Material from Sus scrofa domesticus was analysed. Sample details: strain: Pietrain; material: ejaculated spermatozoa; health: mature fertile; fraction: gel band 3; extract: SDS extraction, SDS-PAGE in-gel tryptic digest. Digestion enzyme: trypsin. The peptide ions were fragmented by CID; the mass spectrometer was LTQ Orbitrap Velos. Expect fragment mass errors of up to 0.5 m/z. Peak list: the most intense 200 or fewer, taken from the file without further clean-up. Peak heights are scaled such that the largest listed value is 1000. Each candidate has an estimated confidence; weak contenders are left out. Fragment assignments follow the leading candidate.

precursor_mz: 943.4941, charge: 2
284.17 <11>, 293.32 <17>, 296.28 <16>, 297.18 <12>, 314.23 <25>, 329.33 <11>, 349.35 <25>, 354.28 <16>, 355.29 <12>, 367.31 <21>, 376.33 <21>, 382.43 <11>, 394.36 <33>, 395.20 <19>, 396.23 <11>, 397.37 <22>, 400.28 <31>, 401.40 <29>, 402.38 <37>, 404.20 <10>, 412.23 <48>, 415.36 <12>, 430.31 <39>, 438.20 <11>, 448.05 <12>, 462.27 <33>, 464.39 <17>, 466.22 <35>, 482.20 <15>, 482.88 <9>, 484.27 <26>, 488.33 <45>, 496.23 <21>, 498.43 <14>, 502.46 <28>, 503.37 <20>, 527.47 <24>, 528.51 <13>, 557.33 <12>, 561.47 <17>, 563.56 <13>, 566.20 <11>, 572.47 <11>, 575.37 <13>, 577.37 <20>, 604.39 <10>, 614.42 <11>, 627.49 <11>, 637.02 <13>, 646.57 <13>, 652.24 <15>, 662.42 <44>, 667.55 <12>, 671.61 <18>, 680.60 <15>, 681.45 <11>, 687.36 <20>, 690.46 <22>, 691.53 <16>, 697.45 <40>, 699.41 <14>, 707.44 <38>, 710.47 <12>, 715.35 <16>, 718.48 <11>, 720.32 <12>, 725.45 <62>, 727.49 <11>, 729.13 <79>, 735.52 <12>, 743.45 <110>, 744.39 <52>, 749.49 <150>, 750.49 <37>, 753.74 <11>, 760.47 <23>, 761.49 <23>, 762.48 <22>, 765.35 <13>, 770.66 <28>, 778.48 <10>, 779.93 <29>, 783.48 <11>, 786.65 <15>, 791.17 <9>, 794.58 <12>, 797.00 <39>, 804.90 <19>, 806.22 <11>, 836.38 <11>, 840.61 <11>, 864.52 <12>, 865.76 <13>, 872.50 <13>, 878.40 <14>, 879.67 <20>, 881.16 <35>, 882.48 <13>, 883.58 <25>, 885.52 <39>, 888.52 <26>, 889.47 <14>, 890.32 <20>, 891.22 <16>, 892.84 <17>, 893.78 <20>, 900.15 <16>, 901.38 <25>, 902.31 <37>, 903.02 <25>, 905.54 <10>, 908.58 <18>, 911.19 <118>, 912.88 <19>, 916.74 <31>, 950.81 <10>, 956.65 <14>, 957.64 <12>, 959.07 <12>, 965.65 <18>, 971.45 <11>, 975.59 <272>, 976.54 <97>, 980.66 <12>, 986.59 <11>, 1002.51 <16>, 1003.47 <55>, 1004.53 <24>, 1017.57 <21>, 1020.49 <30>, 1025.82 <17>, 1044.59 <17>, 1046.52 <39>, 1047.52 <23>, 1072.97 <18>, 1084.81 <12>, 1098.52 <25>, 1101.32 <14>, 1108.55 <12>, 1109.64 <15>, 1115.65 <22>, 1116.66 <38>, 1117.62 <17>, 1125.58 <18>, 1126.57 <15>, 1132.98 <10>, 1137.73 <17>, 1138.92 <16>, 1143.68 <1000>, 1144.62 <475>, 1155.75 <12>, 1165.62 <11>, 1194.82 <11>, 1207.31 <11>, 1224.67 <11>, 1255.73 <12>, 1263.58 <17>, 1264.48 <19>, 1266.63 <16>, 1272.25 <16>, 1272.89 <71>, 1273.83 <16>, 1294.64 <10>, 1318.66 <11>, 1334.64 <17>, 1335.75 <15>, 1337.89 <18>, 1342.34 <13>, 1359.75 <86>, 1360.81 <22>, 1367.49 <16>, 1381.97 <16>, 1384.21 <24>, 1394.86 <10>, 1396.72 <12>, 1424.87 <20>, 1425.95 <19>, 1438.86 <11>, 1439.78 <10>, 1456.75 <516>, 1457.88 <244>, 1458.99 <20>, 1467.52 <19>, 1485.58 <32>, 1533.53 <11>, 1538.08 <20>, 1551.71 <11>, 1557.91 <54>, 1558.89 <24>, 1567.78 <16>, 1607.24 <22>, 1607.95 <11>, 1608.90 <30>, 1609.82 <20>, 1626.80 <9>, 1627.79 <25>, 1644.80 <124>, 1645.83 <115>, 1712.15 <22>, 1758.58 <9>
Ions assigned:
- 1143.68: y11
- 1456.75: y14
- 1144.62: y11 13C
- 975.59: y9
- 1457.88: y14 13C
- 749.49: y7
- 1644.80: y16
- 1645.83: y16 13C
- 743.45: b7
- 976.54: y9 13C
- 1359.75: y13
- 729.13: y14²⁺
- 725.45: b7-H2O
- 1557.91: y15
- 744.39: b7 13C
- 412.23: b4-H2O
- 488.33: y9²⁺
- 662.42: y6
- 1046.52: y10
- 430.31: b4
- 750.49: y7 13C
- 402.38: a4
- 462.27: y4
- 349.35: y3
- 883.58: a9
- 1627.79: y16-NH3
- 527.47: b5
- 1558.89: y15 13C
- 1047.52: y10 13C
- 1360.81: y13 13C
- 879.67: y17²⁺
Call: KISTPSEPAPESSILSSR
Posterior probability: 99%
Other contenders: none in contention
Modified residues: none; Elemental formula: C80H136N22O30; Backbone bonds with an ion: 12 of 17; Protein: Calmin (CLMN, A0A8D1V7X1); Protein positions: 394-411; Protein's organism: Sus scrofa